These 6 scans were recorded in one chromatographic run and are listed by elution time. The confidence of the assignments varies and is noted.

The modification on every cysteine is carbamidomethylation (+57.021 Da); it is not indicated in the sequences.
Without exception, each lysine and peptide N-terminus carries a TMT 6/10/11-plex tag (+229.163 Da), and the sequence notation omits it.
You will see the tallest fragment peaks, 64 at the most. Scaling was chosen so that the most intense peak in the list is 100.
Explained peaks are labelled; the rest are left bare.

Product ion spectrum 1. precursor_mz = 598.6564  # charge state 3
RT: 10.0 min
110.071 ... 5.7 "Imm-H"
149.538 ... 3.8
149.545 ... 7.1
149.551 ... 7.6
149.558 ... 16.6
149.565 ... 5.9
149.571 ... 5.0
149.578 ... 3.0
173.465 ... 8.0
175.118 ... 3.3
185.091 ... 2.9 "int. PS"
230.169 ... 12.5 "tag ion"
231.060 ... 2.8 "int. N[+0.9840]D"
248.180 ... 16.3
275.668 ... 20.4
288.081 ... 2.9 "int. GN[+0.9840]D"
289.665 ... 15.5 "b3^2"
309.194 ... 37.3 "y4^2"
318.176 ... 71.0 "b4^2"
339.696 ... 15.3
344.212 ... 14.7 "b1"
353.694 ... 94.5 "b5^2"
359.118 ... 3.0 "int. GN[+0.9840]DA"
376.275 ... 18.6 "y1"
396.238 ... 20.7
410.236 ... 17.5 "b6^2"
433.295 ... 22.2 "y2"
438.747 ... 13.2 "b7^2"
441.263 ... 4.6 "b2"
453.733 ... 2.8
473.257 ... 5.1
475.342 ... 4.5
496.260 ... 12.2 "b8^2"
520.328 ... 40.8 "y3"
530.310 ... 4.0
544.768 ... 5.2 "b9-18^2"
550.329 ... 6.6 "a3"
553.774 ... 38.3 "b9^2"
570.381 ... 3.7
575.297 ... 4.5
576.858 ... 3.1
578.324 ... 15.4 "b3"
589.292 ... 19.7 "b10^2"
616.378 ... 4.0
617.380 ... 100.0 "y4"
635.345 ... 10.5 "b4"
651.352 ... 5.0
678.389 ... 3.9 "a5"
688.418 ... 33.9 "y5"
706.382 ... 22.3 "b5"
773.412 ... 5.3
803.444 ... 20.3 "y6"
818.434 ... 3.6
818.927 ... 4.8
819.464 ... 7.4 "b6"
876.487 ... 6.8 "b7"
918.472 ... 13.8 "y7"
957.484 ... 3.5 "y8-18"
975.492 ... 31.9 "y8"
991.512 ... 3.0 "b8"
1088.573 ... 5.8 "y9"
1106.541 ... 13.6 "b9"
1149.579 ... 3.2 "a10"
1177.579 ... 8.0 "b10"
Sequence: NPHGAIGN[+0.9840]DAPSGK [confident]
Elemental formula: C71[13C]8H126N20[15N]2O25; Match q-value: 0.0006

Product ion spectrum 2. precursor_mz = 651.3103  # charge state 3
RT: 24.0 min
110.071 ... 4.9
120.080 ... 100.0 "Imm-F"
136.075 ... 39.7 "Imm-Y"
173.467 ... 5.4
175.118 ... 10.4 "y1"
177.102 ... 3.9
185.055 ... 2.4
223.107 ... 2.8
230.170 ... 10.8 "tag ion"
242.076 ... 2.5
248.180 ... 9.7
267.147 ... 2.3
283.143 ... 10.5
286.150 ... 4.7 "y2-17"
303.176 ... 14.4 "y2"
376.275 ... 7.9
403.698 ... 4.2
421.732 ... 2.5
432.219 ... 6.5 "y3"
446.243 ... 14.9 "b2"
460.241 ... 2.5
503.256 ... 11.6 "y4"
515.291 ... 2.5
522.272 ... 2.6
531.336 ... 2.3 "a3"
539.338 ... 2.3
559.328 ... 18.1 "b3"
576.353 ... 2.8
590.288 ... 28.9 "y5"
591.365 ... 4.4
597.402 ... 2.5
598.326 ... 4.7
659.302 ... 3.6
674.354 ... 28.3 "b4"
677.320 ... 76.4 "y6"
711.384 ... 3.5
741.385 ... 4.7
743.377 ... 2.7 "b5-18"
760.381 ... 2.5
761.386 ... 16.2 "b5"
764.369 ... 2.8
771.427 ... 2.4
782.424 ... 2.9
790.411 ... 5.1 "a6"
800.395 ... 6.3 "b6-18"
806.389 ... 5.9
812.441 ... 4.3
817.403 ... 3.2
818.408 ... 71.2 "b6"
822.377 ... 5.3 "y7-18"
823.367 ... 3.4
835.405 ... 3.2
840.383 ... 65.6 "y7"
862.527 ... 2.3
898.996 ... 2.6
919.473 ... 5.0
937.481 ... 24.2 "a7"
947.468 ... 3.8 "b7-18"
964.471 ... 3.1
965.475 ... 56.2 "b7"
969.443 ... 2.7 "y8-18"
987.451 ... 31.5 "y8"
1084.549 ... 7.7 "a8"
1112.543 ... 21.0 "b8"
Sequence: SEIN[+0.9840]SGFFYSSAEQR [confident]
Elemental formula: C83[13C]4H127N20[15N]O30; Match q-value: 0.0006

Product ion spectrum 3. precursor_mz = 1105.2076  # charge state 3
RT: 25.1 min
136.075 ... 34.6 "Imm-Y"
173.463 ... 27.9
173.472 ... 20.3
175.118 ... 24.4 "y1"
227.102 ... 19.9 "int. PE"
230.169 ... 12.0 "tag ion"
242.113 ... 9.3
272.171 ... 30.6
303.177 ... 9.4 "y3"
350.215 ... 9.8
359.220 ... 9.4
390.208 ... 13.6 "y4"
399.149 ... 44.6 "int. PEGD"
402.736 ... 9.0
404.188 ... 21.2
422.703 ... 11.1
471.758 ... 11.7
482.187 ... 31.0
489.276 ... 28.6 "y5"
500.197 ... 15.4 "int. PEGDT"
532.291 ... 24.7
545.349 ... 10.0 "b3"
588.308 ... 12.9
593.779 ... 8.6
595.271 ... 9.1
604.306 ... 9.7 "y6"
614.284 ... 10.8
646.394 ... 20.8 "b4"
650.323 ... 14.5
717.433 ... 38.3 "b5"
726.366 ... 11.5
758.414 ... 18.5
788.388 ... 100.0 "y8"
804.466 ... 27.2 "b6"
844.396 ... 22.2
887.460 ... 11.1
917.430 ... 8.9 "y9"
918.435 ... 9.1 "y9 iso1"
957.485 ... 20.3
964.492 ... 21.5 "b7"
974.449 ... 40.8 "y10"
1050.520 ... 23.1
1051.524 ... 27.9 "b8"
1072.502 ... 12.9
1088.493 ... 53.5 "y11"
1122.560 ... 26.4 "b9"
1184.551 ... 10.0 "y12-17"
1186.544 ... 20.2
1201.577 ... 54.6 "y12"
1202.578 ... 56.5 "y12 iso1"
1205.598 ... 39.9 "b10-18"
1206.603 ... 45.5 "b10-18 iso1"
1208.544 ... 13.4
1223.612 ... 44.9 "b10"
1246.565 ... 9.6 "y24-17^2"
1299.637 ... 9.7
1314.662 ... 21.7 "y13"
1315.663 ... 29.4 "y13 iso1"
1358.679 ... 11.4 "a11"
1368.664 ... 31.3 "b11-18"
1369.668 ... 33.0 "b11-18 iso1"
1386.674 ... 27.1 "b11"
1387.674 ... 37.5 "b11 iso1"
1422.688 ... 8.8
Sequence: TLTTASCSATYPEGDTLILNGEPSDVSGAR via the M+1 peak [confident]
Elemental formula: C136[13C]4H227N36[15N]O53S; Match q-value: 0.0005

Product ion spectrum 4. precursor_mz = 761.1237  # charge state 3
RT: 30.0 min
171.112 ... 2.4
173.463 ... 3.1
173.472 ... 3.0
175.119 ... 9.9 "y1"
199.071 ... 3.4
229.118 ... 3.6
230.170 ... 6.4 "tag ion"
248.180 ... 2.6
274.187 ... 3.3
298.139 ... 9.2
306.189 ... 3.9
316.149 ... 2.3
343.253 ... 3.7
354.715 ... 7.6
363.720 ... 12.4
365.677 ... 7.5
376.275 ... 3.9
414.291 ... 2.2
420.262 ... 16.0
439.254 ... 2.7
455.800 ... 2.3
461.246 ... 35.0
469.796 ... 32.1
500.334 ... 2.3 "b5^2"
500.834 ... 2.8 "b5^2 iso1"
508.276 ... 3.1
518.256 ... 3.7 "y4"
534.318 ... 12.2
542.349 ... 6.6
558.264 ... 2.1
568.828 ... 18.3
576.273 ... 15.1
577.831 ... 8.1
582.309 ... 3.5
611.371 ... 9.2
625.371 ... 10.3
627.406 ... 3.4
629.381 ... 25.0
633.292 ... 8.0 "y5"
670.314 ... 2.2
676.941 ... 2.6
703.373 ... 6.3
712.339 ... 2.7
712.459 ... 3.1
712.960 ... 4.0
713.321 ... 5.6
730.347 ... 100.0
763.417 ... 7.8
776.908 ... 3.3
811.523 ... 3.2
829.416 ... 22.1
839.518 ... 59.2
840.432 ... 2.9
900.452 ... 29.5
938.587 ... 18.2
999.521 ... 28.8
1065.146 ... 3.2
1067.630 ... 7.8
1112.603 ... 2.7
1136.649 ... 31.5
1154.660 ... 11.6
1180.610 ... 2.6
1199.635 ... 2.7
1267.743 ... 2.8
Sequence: TTKPLPGVVALLN[+0.9840]DLDR [doubtful]

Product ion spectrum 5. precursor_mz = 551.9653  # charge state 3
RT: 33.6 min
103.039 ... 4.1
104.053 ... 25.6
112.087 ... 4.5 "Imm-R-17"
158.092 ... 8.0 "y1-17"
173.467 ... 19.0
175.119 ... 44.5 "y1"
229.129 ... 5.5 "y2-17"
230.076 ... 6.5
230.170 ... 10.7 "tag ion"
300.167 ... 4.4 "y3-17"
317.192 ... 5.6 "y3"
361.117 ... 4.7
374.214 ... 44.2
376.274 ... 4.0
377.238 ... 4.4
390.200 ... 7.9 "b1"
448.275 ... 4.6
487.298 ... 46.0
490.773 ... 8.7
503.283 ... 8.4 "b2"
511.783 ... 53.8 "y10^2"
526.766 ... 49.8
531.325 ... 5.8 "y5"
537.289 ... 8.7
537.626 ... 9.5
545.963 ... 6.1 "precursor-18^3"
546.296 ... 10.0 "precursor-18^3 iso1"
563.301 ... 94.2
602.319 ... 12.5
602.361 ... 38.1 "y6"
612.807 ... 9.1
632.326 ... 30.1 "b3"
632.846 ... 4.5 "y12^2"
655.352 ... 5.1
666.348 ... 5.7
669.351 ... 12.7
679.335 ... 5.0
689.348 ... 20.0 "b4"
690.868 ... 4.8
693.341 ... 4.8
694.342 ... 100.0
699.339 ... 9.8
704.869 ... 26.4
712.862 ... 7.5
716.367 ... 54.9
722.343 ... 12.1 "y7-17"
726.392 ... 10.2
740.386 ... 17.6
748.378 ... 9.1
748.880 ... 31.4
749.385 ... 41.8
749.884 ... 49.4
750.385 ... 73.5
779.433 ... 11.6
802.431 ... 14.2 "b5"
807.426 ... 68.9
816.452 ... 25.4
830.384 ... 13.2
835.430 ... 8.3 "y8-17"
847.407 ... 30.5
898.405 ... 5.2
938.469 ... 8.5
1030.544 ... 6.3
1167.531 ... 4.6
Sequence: CIEGLIDATLAAR plus a sodium ion in place of a proton (+21.982 Da), site not determined [fairly confident]

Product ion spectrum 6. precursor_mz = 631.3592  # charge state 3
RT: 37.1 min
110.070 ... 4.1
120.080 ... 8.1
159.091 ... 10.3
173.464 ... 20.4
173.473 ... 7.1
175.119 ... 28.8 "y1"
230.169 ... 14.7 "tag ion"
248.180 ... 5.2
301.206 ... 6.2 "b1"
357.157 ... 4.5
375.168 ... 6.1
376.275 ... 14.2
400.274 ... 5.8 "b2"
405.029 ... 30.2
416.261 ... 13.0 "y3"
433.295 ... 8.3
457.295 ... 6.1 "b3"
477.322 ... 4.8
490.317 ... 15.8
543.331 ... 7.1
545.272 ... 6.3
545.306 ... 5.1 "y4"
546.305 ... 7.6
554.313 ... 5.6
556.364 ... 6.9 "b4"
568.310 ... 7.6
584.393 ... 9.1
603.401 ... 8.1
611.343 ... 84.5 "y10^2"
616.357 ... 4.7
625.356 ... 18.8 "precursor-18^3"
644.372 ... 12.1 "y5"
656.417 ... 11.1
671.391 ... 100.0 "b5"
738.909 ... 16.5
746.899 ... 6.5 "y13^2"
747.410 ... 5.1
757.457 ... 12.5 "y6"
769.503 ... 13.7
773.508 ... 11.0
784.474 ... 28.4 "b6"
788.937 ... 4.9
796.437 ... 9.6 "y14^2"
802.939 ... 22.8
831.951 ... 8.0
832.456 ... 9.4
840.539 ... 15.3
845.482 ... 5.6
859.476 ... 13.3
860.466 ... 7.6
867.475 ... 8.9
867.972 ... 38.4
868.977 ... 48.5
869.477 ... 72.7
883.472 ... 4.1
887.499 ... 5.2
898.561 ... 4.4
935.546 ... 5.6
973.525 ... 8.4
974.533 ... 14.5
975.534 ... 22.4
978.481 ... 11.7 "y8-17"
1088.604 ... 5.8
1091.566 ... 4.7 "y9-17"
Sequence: AVGVDILSELVEQIR with a sodium ion in place of a proton (+21.982 Da) (unlocalised) [fairly confident]

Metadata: Organism of origin: Thermochaetoides thermophila. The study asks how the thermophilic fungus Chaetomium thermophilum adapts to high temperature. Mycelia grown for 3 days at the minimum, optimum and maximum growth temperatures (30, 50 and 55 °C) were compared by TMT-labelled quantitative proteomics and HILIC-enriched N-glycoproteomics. Sample conditions: strain: CGMCC 3.17990; material: mycelium; medium: CCM medium; time: 3 days growth; temperature: 30, 50 and 55 °C mixed in one TMT set; fraction: 9. The protease here was trypsin. Instrument = Q Exactive Plus; fragmentation = HCD.